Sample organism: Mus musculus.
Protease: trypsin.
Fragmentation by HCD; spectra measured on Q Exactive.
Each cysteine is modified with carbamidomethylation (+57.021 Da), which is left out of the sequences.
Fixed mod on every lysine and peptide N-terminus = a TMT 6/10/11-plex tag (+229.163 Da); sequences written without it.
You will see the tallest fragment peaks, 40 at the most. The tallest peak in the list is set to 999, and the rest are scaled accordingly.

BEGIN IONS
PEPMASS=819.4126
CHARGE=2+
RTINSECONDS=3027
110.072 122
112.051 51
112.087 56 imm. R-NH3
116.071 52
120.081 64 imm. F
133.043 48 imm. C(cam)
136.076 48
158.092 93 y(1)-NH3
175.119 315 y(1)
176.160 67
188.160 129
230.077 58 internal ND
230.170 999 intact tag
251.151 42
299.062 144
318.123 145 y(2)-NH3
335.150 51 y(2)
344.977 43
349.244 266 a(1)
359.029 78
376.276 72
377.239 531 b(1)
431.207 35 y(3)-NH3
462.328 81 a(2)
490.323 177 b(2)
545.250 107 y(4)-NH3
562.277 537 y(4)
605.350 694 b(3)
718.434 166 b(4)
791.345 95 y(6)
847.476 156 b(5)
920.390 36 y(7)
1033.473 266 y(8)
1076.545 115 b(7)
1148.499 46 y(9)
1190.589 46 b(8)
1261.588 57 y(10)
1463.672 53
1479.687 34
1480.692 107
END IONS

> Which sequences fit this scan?
FIDLENDNLCR
ID confidence: firm

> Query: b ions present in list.
b1, b2, b3, b4, b5, b7 and b8.

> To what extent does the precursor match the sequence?
Expected m/z 819.4114; deviation +1.5 ppm.